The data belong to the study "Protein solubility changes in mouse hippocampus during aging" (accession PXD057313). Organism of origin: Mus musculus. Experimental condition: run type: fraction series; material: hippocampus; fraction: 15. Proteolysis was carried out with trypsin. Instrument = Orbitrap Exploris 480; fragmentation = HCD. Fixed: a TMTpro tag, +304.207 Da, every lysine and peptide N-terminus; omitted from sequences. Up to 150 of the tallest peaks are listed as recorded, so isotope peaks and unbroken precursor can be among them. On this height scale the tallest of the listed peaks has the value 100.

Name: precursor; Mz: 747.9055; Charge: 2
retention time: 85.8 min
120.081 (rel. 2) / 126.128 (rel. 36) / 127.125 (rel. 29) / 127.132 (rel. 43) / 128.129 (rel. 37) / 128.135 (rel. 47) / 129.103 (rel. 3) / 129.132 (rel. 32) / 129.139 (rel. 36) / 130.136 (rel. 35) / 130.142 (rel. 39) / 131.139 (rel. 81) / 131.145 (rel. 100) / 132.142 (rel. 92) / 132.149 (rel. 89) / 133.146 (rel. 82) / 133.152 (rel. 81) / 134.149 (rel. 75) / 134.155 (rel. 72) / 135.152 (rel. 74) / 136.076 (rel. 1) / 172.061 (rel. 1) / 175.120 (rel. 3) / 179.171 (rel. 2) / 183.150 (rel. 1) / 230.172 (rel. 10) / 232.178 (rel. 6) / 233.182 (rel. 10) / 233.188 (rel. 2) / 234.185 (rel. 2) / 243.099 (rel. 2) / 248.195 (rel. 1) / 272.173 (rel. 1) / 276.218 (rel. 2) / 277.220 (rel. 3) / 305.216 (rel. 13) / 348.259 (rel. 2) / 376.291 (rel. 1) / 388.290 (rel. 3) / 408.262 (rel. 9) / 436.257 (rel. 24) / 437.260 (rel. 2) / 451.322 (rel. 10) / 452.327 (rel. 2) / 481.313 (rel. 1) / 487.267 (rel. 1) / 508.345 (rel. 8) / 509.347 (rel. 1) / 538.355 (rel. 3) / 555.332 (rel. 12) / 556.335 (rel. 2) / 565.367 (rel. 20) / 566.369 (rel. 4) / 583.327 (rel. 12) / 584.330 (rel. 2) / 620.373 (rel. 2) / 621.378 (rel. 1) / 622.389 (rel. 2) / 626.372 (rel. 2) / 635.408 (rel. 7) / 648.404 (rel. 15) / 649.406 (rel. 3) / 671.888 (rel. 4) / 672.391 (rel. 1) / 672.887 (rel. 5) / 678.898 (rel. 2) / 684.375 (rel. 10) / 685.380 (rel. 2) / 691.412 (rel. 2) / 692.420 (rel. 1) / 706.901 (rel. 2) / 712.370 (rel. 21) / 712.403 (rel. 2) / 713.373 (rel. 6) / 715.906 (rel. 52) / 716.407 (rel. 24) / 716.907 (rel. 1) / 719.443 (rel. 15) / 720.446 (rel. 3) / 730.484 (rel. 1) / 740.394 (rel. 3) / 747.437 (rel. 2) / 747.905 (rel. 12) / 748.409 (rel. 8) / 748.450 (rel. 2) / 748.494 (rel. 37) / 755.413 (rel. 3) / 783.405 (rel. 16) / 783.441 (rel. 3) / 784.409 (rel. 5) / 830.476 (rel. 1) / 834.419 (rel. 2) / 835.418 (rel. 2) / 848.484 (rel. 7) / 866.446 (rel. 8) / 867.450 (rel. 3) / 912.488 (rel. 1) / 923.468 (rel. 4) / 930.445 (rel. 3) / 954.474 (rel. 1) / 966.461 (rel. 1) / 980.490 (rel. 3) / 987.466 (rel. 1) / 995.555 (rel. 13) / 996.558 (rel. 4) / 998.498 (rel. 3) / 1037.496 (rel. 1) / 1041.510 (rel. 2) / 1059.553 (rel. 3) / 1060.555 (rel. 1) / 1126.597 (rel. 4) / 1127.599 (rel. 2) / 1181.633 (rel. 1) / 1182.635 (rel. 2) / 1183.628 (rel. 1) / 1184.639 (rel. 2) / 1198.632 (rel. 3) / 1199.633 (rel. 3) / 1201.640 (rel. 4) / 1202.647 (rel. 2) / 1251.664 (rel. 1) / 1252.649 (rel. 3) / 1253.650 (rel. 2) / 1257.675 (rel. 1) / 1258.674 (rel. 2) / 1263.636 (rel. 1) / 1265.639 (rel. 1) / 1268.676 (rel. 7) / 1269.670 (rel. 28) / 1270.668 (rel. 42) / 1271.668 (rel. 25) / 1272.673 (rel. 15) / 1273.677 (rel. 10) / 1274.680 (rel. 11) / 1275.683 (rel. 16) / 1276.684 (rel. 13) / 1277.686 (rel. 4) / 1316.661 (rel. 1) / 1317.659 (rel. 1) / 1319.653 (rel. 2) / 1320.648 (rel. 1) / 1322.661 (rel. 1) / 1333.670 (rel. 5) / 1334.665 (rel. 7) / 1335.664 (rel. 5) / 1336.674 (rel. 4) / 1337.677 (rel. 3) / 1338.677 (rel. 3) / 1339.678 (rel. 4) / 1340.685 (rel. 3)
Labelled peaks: 451.32 -> y1+, 508.35 -> y2+, 565.37 -> y3+, 712.40 -> y4+, 783.44 -> y5+, 912.49 -> y6+, 1059.55 -> y7+, 436.26 -> b1+, 583.33 -> b2+, 712.37 -> b3+, 783.41 -> b4+, 930.45 -> b5+, 987.47 -> b6+, 648.40 -> y4-CH4SO+, 719.44 -> y5-CH4SO+, 848.48 -> y6-CH4SO+, 995.56 -> y7-CH4SO+, 866.45 -> b5-CH4SO+, 923.47 -> b6-CH4SO+, 980.49 -> b7-CH4SO+, 408.26 -> a1+, 555.33 -> a2+, 684.38 -> a3+, 755.41 -> a4+, 715.91 -> prec-CH4SO++, 747.91 -> prec++, 120.08 -> F immonium, 305.22 -> tag ion, 126.13 -> tag reporter, 127.13 -> tag reporter, 127.13 -> tag reporter, 128.13 -> tag reporter, 128.14 -> tag reporter, 129.13 -> tag reporter, 129.14 -> tag reporter, 130.14 -> tag reporter, 130.14 -> tag reporter, 131.14 -> tag reporter, 131.15 -> tag reporter, 132.14 -> tag reporter, 132.15 -> tag reporter, 133.15 -> tag reporter, 133.15 -> tag reporter, 134.15 -> tag reporter, 134.16 -> tag reporter, 135.15 -> tag reporter, 437.26 -> b1+ isotope, 452.33 -> y1+ isotope, 509.35 -> y2+ isotope, 556.34 -> a2+ isotope, 566.37 -> y3+ isotope, 584.33 -> b2+ isotope, 649.41 -> y4-CH4SO+ isotope, 685.38 -> a3+ isotope, 713.37 -> b3+ isotope, 716.41 -> prec-CH4SO++ isotope, 716.91 -> prec-CH4SO++ 2nd isotope, 720.45 -> y5-CH4SO+ isotope, 748.41 -> prec++ isotope, 784.41 -> b4+ isotope, 867.45 -> b5-CH4SO+ isotope, 996.56 -> y7-CH4SO+ isotope, 1060.56 -> y7+ isotope
Rank 1: MFEAM(ox)GGK [99%]
Theoretical neutral mass: 1493.7868 Da | Backbone bonds with an ion: 7 of 7 | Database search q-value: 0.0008 | Neutral mass: 1493.796 Da